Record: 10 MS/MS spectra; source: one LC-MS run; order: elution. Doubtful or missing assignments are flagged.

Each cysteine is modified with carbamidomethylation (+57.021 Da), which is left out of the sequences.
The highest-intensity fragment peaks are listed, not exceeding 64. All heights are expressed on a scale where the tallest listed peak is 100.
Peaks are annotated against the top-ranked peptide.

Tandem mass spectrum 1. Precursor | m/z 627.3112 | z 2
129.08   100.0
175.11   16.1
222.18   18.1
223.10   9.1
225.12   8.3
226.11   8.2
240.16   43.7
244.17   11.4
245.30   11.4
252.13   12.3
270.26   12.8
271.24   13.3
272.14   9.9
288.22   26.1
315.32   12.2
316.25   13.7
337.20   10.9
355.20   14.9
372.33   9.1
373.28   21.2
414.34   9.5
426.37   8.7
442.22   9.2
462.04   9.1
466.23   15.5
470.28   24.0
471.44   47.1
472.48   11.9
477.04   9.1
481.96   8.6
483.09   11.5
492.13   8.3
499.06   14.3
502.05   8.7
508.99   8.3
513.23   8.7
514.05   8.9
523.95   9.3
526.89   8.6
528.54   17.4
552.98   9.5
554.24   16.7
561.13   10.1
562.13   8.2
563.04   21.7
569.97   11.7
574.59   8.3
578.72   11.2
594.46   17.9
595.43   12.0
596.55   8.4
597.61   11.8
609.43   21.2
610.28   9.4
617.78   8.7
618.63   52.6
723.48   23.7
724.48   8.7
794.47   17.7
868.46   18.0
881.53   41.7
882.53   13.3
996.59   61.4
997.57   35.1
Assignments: 466.23 = y3+ +YRK, 594.46 = y4+ +Q, 723.48 = y5+ +E, 794.47 = y6+ +A, 881.53 = y7+ +S, 996.59 = y8+ +D, 499.06 = y8++, 563.04 = y9++ +K, 373.28 = b3+ +EKD, 129.08 = y1-H2O+, 240.16 = b2-H2O+, 355.20 = b3-H2O+, 442.22 = b4-H2O+, 513.23 = b5-H2O+, 618.63 = precursor-H2O++, 724.48 = y5+ 13C, 882.53 = y7+ 13C, 997.57 = y8+ 13C
Matches: {"EKDSAEQYRK": "99%"}
PTMs: none; Cleavages seen: 7 of 9

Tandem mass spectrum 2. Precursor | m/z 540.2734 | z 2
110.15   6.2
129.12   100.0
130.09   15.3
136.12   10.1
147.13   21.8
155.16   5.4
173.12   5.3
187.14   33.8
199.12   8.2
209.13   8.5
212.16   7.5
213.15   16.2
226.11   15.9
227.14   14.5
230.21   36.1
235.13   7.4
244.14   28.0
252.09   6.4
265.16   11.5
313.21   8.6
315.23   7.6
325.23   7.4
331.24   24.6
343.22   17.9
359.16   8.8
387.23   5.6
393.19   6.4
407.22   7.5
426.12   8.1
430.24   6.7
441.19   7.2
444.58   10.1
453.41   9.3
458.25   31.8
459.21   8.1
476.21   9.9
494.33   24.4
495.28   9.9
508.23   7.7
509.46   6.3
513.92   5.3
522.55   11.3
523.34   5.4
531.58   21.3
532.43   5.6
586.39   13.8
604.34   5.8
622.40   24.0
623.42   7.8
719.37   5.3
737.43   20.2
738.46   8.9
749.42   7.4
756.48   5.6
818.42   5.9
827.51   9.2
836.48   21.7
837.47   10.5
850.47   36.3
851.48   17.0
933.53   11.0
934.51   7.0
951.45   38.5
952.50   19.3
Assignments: no assignments
Matches: unknown

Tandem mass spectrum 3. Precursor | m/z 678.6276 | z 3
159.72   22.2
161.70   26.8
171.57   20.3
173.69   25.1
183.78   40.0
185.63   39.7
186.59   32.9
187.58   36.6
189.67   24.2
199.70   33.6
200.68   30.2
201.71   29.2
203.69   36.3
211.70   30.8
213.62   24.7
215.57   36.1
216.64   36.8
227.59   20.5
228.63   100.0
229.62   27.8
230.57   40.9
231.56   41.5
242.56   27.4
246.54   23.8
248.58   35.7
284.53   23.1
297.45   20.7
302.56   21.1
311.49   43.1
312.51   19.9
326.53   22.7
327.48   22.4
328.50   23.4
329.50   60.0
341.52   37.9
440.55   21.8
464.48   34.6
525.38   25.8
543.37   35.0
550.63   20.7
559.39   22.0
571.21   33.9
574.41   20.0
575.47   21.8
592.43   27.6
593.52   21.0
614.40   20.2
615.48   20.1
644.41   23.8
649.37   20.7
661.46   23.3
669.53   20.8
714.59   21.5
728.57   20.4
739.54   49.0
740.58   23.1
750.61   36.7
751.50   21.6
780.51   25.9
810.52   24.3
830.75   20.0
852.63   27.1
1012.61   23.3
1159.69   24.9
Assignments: no assignments
Matches: unassigned

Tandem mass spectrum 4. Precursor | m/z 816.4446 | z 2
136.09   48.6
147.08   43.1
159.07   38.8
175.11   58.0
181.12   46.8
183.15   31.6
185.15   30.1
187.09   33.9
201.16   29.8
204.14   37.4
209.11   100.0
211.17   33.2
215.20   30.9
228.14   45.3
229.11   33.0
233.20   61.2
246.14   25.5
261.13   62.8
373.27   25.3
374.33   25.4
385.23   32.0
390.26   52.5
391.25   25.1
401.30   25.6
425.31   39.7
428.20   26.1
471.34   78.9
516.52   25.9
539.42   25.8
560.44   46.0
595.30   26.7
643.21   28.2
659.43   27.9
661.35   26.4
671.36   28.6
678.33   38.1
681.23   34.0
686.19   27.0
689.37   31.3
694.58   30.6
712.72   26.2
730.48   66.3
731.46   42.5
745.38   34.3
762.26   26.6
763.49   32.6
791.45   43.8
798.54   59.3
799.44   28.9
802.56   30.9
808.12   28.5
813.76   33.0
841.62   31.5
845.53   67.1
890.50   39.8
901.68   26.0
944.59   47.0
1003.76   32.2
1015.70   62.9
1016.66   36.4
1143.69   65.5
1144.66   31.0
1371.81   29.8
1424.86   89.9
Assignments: 175.11 = y1+ +R, 373.27 = y3+ +VV, 730.48 = y8+, 845.53 = y9+ +D, 944.59 = y10+ +V, 1015.70 = y11+ +A, 1143.69 = y12+ +Q, 1371.81 = y14+ +EV, 261.13 = b2+ +FI, 390.26 = b3+ +E, 471.34 = b4-H2O+, 671.36 = b6-NH3+, 233.20 = a2+, 1016.66 = y11+ 13C, 1144.66 = y12+ 13C
Matches: {"FIEVQAVDGATGAVVR": "99%"}
PTMs: none; Cleavages seen: 9 of 15

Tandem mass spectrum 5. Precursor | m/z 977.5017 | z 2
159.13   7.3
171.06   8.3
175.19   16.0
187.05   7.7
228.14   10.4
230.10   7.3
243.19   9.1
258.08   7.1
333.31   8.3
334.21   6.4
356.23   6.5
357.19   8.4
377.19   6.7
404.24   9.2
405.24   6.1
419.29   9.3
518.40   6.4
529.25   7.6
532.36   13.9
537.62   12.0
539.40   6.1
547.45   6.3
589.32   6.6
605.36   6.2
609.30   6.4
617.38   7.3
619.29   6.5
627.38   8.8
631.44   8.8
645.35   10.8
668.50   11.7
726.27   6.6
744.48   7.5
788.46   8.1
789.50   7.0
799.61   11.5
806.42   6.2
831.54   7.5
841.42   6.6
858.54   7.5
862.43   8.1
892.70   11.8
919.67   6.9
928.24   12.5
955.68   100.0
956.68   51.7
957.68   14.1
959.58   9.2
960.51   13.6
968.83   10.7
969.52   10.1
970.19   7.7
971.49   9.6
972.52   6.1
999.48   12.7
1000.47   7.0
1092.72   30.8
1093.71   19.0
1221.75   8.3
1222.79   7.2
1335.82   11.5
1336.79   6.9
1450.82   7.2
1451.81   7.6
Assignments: 175.19 = y1+ +R, 419.29 = y3+ +MI, 532.36 = y4+ +L, 631.44 = y5+ +V, 744.48 = y6+ +L, 858.54 = y7+ +N, 955.68 = y8+ +P, 1092.72 = y9+ +H, 1221.75 = y10+ +E, 1335.82 = y11+ +N, 668.50 = y11++, 1450.82 = y12+ +D, 799.61 = y13++ +F, 892.70 = y15++ +GE, 928.24 = y16++ +A, 171.06 = b2+ +VA, 228.14 = b3+ +G, 357.19 = b4+ +E, 619.29 = b6+ +FD, 862.43 = b8+ +NE, 999.48 = b9+ +H, 971.49 = a9+, 968.83 = precursor-H2O++, 956.68 = y8+ 13C, 1000.47 = b9+ 13C, 1093.71 = y9+ 13C, 1222.79 = y10+ 13C, 1336.79 = y11+ 13C, 1451.81 = y12+ 13C
Matches: {"VAGEFDNEHPNLVLMIR": "99%"}
PTMs: none; Cleavages seen: 15 of 16

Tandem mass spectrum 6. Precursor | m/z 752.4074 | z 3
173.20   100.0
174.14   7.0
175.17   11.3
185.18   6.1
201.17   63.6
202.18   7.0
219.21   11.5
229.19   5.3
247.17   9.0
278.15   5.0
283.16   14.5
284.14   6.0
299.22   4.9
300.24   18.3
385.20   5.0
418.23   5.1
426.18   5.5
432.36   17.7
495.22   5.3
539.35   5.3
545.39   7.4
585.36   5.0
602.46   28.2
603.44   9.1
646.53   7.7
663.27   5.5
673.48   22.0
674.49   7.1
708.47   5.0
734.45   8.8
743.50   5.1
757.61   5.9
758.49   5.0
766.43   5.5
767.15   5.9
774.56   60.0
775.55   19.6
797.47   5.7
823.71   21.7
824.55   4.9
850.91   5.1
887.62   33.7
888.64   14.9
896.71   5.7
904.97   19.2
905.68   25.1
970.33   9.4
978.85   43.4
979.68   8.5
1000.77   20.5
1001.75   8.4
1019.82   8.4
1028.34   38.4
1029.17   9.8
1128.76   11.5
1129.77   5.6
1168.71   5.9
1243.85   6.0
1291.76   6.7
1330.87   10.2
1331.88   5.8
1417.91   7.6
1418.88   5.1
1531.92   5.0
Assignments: 175.17 = y1+ +R, 432.36 = y4+ +GSL, 545.39 = y5+ +I, 602.46 = y6+ +G, 673.48 = y7+ +A, 774.56 = y8+ +T, 887.62 = y9+ +I, 1000.77 = y10+ +L, 1128.76 = y11+ +K, 1243.85 = y12+ +D, 1330.87 = y13+ +S, 1417.91 = y14+ +S, 1531.92 = y15+ +N, 766.43 = y15++, 823.71 = y16++ +N, 904.97 = y17++ +Y, 978.85 = y18++ +F, 1028.34 = y19++ +V, 201.17 = b2+ +TV, 300.24 = b3+ +V, 585.36 = y6-NH3+, 173.20 = a2+, 603.44 = y6+ 13C, 674.49 = y7+ 13C, 775.55 = y8+ 13C, 888.64 = y9+ 13C, 1001.75 = y10+ 13C, 1129.77 = y11+ 13C, 1331.88 = y13+ 13C, 1418.88 = y14+ 13C
Matches: {"TVVFYNNSSDKLITAGIGSLR": "99%"}
PTMs: none; Cleavages seen: 17 of 20

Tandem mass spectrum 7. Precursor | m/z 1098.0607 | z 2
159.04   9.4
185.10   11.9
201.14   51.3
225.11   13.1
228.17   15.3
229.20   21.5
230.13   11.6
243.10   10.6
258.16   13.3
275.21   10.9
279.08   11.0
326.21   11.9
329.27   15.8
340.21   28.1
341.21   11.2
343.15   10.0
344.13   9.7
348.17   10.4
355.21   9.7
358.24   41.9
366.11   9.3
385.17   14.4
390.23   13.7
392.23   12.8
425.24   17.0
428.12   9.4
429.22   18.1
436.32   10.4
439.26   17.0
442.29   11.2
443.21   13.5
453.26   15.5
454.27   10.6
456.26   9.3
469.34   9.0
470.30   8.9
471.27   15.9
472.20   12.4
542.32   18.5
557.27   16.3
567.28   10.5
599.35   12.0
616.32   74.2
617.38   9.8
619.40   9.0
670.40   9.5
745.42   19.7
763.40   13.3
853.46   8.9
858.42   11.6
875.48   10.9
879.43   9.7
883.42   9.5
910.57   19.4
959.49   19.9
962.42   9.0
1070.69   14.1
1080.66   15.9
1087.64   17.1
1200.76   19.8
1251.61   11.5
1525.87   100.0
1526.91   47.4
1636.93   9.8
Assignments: 275.21 = y2+ +QK, 390.23 = y3+ +D, 616.32 = y5+ +PE, 745.42 = y6+ +E, 858.42 = y7+ +L, 959.49 = y8+ +T, 1087.64 = y9+ +Q, 1200.76 = y10+ +I, 1525.87 = y13+ +PEV, 763.40 = y13++, 243.10 = b2+ +EL, 358.24 = b3+ +D, 471.27 = b4+ +I, 542.32 = b5+ +A, 670.40 = b6+ +Q, 258.16 = y2-NH3+, 599.35 = y5-NH3+, 225.11 = b2-H2O+, 340.21 = b3-H2O+, 453.26 = b4-H2O+, 879.43 = b8-NH3+, 443.21 = a4+, 1080.66 = a10+, 617.38 = y5+ 13C, 1526.91 = y13+ 13C
Matches: {"ELDIAQPEVIQTLEPEDQK": "99%"}
PTMs: none; Cleavages seen: 13 of 18

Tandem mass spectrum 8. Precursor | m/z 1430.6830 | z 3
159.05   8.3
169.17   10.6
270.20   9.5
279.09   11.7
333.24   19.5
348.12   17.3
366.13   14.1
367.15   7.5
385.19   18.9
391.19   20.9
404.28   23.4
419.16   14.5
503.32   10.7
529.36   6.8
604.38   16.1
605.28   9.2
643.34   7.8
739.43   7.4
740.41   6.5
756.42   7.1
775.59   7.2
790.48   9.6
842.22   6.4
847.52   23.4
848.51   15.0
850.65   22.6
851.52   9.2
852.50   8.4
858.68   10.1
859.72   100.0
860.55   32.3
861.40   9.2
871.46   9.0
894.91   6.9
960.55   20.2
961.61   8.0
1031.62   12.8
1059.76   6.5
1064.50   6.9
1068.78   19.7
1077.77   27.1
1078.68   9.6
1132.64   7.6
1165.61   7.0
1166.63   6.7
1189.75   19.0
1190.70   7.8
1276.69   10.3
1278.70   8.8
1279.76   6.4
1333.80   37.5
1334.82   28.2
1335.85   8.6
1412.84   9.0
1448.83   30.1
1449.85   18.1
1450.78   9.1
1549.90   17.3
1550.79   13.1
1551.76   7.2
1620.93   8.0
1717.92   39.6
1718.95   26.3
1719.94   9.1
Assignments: no assignments
Matches: none found

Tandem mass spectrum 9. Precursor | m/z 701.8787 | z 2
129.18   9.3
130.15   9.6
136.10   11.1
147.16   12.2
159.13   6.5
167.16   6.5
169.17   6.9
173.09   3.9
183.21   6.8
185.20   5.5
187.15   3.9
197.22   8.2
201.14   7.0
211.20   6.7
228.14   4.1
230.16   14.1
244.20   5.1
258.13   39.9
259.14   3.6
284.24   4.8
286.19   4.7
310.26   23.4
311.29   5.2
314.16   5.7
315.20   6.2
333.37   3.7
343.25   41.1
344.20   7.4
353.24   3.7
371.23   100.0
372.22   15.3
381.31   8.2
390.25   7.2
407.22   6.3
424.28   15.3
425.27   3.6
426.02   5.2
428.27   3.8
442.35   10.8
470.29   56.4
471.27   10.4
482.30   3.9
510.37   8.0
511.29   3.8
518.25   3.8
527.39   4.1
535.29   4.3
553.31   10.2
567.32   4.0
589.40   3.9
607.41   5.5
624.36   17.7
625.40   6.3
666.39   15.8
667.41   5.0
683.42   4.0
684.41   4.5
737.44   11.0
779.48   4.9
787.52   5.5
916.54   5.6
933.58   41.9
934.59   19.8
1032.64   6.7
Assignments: no assignments
Matches: none found

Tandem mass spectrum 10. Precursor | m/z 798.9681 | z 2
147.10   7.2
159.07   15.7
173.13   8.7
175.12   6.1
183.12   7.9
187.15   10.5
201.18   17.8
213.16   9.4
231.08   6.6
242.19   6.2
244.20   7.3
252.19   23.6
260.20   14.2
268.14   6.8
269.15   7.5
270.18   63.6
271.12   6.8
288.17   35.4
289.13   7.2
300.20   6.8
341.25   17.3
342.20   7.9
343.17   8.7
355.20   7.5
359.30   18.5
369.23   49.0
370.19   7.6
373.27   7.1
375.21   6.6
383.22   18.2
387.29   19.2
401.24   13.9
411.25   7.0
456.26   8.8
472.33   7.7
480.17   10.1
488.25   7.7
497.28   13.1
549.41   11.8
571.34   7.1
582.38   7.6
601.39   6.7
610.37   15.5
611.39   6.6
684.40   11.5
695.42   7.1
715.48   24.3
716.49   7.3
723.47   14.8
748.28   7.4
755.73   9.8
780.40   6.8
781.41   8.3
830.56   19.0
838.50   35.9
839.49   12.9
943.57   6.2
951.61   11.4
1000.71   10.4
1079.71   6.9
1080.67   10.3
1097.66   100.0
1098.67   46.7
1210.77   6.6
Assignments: no assignments
Matches: unassigned

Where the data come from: Sample from Trypanosoma brucei. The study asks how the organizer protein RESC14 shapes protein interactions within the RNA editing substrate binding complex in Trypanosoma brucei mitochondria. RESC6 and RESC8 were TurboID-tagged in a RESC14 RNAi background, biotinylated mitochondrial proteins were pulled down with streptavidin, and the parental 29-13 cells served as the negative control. Recorded for this sample: strain: procyclic form 29-13; material: mitochondrial extract; extract: streptavidin pulldown of biotinylated proteins; genotype: RESC8-TurboID, RESC14 RNAi. Proteins were subjected to digestion with trypsin. Spectra from Orbitrap Fusion Lumos, fragmentation method HCD. Expect fragment mass errors of up to 0.5 m/z.